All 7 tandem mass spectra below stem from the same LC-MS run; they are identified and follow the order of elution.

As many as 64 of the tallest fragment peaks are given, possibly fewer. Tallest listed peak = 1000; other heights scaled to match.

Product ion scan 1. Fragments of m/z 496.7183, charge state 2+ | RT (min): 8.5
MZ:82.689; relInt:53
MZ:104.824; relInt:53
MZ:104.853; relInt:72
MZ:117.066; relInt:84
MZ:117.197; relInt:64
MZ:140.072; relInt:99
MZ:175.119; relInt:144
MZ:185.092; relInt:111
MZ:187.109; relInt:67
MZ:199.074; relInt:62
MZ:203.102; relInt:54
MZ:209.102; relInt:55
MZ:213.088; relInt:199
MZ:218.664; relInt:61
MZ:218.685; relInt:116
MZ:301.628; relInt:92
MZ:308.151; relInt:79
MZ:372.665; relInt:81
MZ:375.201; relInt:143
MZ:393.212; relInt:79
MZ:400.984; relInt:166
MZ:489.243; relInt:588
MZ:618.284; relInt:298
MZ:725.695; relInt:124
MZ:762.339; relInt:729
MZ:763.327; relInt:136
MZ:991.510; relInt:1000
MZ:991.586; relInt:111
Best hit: ETGSENAER
Confidence: very high, 99%
Calculated monoisotopic mass: 991.4207 Da | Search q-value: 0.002
Annotated peaks:
- y1, 175.119
- a2, 203.102
- b2-H2O, 213.088
- y7-H2O^2, 372.665
- y3, 375.201
- y4, 489.243
- y5, 618.284
- y7, 762.339

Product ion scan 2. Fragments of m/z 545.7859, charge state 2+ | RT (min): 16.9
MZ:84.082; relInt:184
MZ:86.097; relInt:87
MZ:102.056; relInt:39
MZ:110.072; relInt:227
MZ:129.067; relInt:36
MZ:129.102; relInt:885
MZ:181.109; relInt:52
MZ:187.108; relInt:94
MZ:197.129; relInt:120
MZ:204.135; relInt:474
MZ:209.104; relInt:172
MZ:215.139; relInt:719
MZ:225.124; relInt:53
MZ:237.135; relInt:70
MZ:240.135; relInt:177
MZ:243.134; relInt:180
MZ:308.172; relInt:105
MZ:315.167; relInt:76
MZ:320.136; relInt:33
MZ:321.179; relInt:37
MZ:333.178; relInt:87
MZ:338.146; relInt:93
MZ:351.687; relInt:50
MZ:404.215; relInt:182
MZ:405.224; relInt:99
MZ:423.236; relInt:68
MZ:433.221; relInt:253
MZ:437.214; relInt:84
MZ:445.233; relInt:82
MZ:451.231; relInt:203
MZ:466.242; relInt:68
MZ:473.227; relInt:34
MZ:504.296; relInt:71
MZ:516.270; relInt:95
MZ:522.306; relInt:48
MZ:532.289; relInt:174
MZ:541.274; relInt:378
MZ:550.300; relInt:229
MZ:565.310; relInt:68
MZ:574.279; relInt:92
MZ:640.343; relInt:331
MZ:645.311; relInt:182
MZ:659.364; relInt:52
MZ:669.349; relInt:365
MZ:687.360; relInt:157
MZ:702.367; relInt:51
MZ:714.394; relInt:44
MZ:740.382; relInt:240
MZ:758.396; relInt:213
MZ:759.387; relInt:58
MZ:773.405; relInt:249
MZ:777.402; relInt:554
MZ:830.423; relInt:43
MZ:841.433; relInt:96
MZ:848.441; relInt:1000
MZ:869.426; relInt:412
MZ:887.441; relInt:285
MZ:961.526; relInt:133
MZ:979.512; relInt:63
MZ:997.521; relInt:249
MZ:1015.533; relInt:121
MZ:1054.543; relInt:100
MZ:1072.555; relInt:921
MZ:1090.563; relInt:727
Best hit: EIAHVHAEKG
Confidence: very high, 99%
Calculated monoisotopic mass: 1089.5567 Da | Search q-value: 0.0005
Annotated peaks:
- Imm-K-NH3, 84.082
- Imm-L/I, 86.097
- a1, 102.056
- Imm-H, 110.072
- int(AH-CO), 181.109
- y2-NH3, 187.108
- y2, 204.135
- int(AH), 209.104
- a2, 215.139
- b2-H2O, 225.124
- int(HV), 237.135
- b2, 243.134
- int(AHV), 308.172
- y3-H2O, 315.167
- int(HAE-H2O), 320.136
- y3, 333.178
- int(HAE), 338.146
- y4, 404.215
- a4, 423.236
- b4-H2O, 433.221
- int(VHAE), 437.214
- int(AHVH), 445.233
- b4, 451.231
- int(HAEK), 466.242
- a5, 522.306
- b5-H2O, 532.289
- y5, 541.274
- b5, 550.300
- y6, 640.343
- a6, 659.364
- b6-H2O, 669.349
- b6, 687.360
- b7-H2O, 740.382
- b7, 758.396
- y7-H2O, 759.387
- y7, 777.402
- y8-H2O, 830.423
- y8, 848.441
- b8-H2O, 869.426
- b8, 887.441
- y9, 961.526
- b9-H2O, 997.521
- b9, 1015.533
- precursor, 1090.563

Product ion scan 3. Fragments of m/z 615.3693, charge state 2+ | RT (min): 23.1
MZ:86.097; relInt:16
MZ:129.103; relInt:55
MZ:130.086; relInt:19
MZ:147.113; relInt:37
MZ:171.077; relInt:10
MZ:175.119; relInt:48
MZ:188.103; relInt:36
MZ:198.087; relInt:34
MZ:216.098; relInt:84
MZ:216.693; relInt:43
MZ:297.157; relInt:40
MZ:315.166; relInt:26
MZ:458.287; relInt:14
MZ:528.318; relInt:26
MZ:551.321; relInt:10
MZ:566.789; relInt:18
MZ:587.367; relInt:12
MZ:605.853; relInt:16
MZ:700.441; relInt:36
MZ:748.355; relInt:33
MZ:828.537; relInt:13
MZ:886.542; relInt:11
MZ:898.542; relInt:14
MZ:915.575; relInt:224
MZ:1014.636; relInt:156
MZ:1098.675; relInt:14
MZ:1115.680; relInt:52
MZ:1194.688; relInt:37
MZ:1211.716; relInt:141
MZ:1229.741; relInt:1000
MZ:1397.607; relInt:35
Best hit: NTVSKIRGQVK
Confidence: very high, 99%
Calculated monoisotopic mass: 1228.7252 Da | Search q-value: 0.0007
Annotated peaks:
- Imm-L/I, 86.097
- y1-H2O, 129.103
- y1-NH3, 130.086
- y1, 147.113
- a2, 188.103
- b2-H2O, 198.087
- b2, 216.098
- b3-H2O, 297.157
- b3, 315.166
- y8^2, 458.287
- y5, 587.367
- y6, 700.441
- y7, 828.537
- y8-NH3, 898.542
- y8, 915.575
- y9, 1014.636
- y10-NH3, 1098.675
- y10, 1115.680

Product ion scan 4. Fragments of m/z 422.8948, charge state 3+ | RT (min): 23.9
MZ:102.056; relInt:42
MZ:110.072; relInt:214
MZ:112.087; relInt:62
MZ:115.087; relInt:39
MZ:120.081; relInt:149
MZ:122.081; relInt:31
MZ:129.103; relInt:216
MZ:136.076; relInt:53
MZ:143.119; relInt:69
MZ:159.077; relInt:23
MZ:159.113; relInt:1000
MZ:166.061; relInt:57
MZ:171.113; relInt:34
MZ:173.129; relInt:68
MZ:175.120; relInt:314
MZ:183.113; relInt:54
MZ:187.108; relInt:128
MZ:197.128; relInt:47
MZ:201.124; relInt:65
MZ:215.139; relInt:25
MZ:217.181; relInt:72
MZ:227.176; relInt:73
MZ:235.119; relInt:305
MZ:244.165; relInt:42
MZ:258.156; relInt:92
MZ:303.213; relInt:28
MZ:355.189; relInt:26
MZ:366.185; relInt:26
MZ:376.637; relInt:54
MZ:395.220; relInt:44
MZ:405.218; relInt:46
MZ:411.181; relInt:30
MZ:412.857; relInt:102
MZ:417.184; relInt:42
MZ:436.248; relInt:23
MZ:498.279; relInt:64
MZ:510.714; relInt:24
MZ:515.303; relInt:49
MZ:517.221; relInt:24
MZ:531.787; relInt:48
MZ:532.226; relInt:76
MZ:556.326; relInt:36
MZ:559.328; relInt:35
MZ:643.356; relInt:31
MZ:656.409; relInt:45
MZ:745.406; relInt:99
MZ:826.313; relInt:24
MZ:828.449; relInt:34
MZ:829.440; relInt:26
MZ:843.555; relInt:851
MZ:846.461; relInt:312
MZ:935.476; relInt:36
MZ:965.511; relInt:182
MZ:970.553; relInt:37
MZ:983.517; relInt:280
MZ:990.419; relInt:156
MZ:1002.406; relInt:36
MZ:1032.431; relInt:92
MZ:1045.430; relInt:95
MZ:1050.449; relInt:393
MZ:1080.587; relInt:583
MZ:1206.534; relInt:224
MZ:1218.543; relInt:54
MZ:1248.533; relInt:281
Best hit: SVPHTWQQKR
Confidence: very high, 99%
Calculated monoisotopic mass: 1265.6629 Da | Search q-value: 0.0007
Annotated peaks:
- Imm-H, 110.072
- Imm-R-NH3, 112.087
- a2, 159.113
- y1, 175.120
- b2, 187.108
- int(VP), 197.128
- int(PH), 235.119
- y2, 303.213
- y8-H2O^2, 531.787
- y4, 559.328
- y5, 745.406
- y6-H2O, 828.449
- y6-NH3, 829.440
- y6, 846.461
- y7-H2O, 965.511
- y7, 983.517
- y8, 1080.587

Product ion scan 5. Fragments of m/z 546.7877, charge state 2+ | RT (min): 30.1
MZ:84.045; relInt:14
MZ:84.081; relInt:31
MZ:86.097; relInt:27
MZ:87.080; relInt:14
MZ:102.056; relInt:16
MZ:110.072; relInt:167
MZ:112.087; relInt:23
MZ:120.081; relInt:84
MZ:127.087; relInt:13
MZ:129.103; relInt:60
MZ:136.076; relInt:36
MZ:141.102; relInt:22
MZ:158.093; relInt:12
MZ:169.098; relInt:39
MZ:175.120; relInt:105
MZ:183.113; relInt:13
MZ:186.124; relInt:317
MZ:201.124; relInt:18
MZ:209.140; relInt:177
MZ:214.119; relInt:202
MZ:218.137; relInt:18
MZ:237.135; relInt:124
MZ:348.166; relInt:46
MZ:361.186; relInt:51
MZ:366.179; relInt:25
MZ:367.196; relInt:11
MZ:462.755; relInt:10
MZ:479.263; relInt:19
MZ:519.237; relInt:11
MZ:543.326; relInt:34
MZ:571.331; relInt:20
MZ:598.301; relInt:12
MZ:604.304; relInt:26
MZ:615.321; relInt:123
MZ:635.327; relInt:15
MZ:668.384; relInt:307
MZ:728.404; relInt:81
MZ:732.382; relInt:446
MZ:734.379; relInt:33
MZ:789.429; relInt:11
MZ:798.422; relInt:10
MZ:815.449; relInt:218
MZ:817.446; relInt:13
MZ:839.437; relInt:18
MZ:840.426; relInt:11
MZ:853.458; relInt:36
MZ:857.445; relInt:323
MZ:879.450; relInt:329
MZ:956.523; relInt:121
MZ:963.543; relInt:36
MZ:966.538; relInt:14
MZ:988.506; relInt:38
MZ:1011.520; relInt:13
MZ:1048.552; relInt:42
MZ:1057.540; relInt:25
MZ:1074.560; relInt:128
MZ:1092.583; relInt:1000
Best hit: NVFPNM[Oxidation]KAR
Confidence: high, 95%
Calculated monoisotopic mass: 1091.5546 Da | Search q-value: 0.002
Annotated peaks:
- Imm-K-NH3, 84.081
- Imm-R-NH3, 112.087
- Imm-F, 120.081
- y1-NH3, 158.093
- y1, 175.120
- a2, 186.124
- b2, 214.119
- b3, 361.186
- y5-CH4SO, 571.331
- y5, 635.327
- y6-CH4SO, 668.384
- y6, 732.382
- y7-CH4SO, 815.449
- y7, 879.450

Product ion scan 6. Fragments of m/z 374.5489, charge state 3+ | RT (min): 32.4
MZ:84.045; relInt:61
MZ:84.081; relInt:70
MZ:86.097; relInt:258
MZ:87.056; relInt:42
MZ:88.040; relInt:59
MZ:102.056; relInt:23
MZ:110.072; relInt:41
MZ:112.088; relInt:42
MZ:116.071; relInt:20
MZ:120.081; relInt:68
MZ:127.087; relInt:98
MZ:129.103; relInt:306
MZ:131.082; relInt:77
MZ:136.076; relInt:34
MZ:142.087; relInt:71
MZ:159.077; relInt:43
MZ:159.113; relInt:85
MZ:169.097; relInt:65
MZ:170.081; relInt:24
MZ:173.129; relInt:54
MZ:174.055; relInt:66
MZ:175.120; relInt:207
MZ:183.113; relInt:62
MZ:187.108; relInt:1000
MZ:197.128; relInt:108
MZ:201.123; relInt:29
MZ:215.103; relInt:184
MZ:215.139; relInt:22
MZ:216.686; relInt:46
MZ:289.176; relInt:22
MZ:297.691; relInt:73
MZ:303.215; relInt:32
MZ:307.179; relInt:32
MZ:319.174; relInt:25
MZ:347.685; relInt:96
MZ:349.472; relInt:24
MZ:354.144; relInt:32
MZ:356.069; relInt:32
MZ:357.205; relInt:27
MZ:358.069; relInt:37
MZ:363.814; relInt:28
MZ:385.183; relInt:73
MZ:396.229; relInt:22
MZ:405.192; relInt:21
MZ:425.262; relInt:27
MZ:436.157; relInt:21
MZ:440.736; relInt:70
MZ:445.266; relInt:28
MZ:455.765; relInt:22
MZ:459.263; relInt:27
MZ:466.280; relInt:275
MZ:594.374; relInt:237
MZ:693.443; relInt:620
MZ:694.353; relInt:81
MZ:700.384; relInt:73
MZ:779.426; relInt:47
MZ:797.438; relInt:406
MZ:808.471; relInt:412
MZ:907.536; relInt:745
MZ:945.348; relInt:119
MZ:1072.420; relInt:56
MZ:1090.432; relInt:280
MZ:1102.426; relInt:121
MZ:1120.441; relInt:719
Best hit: DVVDVKYKR
Confidence: very high, 99%
Calculated monoisotopic mass: 1120.6241 Da | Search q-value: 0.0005
Annotated peaks:
- Imm-K-NH3, 84.081
- a1, 88.040
- Imm-R-NH3, 112.088
- Imm-Y, 136.076
- y1, 175.120
- a2, 187.108
- b2, 215.103
- y4-NH3^2, 289.176
- y4^2, 297.691
- y2, 303.215
- y6-NH3^2, 396.229
- y7-H2O^2, 445.266
- y3, 466.280
- y4, 594.374
- y5, 693.443
- y6, 808.471
- y7, 907.536

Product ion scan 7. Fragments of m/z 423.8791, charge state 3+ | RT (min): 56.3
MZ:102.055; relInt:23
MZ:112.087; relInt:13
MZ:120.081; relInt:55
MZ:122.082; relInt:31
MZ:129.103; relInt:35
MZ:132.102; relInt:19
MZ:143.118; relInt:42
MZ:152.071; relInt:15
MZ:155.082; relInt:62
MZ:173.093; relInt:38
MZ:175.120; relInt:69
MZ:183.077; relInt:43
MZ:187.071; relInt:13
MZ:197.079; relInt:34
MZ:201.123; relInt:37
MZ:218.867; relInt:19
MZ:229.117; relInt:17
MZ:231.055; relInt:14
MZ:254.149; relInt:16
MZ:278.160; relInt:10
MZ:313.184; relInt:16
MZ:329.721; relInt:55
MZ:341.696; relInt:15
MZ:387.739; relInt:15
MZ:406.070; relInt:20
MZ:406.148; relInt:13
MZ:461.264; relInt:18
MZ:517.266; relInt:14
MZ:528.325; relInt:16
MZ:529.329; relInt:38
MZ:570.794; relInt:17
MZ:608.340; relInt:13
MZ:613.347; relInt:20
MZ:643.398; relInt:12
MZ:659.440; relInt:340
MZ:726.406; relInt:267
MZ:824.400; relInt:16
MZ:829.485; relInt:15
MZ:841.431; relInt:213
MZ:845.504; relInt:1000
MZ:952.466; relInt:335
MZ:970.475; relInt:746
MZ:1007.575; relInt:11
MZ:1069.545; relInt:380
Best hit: EAVEDTFRFR
Confidence: very high, 99%
Calculated monoisotopic mass: 1268.6149 Da | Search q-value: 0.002
Annotated peaks:
- a1, 102.055
- Imm-R-NH3, 112.087
- Imm-F, 120.081
- a2, 173.093
- y1, 175.120
- b2-H2O, 183.077
- int(VE-CO), 201.123
- int(VE), 229.117
- y4^2, 313.184
- y3-NH3, 461.264
- y9^2, 570.794
- y5, 726.406
- y6-NH3, 824.400
- y6, 841.431
- y7-H2O, 952.466
- y7, 970.475
- y8, 1069.545

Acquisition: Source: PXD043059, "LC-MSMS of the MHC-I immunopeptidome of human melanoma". The biological material was derived from Homo sapiens. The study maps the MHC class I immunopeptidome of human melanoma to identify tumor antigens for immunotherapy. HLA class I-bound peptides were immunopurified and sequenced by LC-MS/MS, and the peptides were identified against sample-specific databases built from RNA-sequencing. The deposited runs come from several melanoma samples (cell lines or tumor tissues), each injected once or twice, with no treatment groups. Sample details: extract: MHC class I immunoprecipitated peptides. The peptides were not produced by a protease digestion step. The experiment used orbitrap as its mass spectrometer.